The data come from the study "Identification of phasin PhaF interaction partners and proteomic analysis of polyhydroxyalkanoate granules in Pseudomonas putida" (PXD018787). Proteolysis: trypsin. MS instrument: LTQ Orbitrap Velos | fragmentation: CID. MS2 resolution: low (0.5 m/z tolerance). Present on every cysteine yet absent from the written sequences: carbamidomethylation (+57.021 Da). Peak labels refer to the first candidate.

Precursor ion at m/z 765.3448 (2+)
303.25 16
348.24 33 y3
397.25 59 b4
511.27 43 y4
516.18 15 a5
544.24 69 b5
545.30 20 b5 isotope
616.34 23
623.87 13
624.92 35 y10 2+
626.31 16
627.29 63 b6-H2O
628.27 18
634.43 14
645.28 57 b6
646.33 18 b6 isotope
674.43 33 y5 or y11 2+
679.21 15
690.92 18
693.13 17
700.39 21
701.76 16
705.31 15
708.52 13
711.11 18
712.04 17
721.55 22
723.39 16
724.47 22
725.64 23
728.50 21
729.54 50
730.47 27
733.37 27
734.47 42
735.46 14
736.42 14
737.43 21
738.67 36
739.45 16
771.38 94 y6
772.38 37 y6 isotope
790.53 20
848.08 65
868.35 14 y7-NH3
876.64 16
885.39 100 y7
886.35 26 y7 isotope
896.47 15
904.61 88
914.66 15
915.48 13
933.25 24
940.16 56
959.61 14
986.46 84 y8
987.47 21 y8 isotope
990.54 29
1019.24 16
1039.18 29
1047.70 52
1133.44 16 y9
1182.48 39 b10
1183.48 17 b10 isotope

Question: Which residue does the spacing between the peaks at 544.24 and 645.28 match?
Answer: It works out to 101.04, which fits threonine (T) (residue mass 101.05).

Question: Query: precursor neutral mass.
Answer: Multiplying (m/z − 1.00728) by 2 gives a neutral mass of 1528.675 Da.

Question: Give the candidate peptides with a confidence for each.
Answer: [-17.0265]-QAVDFTNPYYSNK - 99%

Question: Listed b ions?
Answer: b4, b5, b6 and b10.

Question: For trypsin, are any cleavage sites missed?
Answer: Count: 0.